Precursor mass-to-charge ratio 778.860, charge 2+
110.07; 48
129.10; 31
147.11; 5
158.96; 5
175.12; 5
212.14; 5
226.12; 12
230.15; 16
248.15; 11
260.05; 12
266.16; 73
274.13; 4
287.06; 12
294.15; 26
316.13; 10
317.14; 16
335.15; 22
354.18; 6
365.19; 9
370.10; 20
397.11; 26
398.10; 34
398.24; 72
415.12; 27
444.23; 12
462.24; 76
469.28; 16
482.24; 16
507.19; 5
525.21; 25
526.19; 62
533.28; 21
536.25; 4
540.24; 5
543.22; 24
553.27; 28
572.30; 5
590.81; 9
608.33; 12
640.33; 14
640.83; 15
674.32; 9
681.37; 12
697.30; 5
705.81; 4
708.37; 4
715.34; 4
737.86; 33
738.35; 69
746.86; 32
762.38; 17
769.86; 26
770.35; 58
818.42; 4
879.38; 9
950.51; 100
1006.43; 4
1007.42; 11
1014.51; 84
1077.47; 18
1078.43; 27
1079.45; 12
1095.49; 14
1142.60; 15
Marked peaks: 147.11 = y1 +K; 294.15 = y2 +M[Oxidation]; 365.19 = y3 +A; 462.24 = y4 +P; 533.28 = y5 +A; 1014.51 = y9; 1142.60 = y10 +K; 640.33 = y11++ +H; 415.12 = b3 +QC[Methylthio]H; 543.22 = b4 +K; 1095.49 = b9; 705.81 = b12++ +PAM[Oxidation]; 129.10 = y1-H2O; 230.15 = y2-CH4SO; 398.24 = y4-CH4SO; 444.23 = y4-H2O; 469.28 = y5-CH4SO; 950.51 = y9-CH4SO; 608.33 = y11-CH4SO++; 260.05 = b2-H2O; 397.11 = b3-H2O; 398.10 = b3-NH3; 525.21 = b4-H2O; 526.19 = b4-NH3; 1006.43 = b8-H2O; 1007.42 = b8-NH3; 1077.47 = b9-H2O; 697.30 = b12-NH3++; 746.86 = precursor-CH4SO++; 769.86 = precursor-H2O++; 770.35 = precursor-NH3++; 226.12 = int(PQ); 266.16 = int(HK); 287.06 = int(C[Methylthio]H); 316.13 = int(PAM[Oxidation]); 354.18 = int(PQQ); 482.24 = int(PQQQ); 553.27 = int(PQQQA); 110.07 = Imm-H; 640.83 = y11++ M+1
Best match: QC[Methylthio]HKPQQQAPAM[Oxidation]K (high)
Explained intensity: 78%
Residues whose order the peaks leave open: Q1-C2, P5-Q8

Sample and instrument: Taxon: Homo sapiens. The study identifies PHF3 as a reader of the phosphorylated RNA polymerase II C-terminal domain and a regulator of transcription and mRNA stability. This dataset maps the PHF3 interactome: FLAG-tagged PHF3 was transiently expressed in HEK293T cells and immunoprecipitated with anti-FLAG beads, with empty-vector immunoprecipitations as controls, across several independent experiments. Sample details: strain: HEK293T; material: cells (anti-FLAG immunoprecipitate); time: 48 h after transfection; extract: glycine eluate, trypsin digest. Digestion was done with trypsin. Mass spectrometer Q Exactive, fragmentation HCD.